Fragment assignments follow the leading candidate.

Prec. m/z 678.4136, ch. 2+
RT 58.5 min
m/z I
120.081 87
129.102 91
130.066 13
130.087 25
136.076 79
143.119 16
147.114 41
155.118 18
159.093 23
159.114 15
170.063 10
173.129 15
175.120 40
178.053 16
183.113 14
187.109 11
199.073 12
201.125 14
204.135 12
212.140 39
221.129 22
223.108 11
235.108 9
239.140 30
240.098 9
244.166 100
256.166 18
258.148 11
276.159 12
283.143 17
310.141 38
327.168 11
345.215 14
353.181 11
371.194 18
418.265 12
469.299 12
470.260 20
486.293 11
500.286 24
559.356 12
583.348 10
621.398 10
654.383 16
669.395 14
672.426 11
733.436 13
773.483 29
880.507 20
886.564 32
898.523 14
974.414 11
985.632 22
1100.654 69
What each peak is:
147.114: y1 +K
244.166: y2 +P
345.215: y3 +T
672.426: y6 +ITL
773.483: y7 +T
886.564: y8 +L
985.632: y9 +V
1100.654: y10 +D
256.166: b2 +[Delta:H(2)C(2)]-TK
371.194: b3 +D
470.260: b4 +V
583.348: b5 +L
898.523: b8 +TIT
129.102: y1-H2O
130.087: y1-NH3
239.140: b2-NH3
353.181: b3-H2O
880.507: b8-H2O
Best hit: [Delta:H(2)C(2)]-TKDVLTITLTPK 0.80; something unlisted 0.20
Measured neutral mass: 1354.813 Da

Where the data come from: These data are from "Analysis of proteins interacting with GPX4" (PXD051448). Sampled organism(s): Homo sapiens. The sample: strain: A375; material: cell lysate; genotype: empty vector; extract: anti-Flag immunoprecipitation. The digesting enzyme was trypsin. Spectra from LTQ Orbitrap, fragmentation method HCD.